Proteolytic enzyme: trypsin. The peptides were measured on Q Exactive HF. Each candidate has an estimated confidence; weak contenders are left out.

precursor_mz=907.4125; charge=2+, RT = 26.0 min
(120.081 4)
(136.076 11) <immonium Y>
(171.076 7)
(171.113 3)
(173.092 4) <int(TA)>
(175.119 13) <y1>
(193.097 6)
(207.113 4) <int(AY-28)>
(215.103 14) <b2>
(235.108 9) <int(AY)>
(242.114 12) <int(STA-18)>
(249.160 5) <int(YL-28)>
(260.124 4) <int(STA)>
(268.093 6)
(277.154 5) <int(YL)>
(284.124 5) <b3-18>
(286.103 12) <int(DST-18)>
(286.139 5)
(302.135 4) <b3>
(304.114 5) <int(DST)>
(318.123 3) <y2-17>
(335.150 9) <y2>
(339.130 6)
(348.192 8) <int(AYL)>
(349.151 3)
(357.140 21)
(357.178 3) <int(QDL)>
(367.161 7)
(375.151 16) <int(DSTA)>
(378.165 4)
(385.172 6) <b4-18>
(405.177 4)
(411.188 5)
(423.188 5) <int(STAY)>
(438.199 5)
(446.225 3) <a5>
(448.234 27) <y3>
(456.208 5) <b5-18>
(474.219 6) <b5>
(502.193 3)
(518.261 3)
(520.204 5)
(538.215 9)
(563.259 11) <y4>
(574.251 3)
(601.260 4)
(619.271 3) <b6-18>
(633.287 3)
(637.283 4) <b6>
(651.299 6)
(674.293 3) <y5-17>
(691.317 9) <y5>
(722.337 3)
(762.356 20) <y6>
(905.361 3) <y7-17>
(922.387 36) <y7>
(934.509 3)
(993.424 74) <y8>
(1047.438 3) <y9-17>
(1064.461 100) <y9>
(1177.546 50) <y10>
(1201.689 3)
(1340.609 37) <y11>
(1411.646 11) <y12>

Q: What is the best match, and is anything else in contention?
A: {"VDSTAYLAAC[Carbamidomethyl]AQDLC[Carbamidomethyl]R": "99%"}

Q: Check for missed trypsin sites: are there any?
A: None were missed.

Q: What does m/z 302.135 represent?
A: The identity of the m/z 302.135 peak is b3: the first 3 residues (VDS), charge 1+.

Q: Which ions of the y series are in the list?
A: y1, y2, y3, y4, y5, y6, y7, y8, y9, y10, y11 and y12.

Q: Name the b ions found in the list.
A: b2, b3, b5 and b6.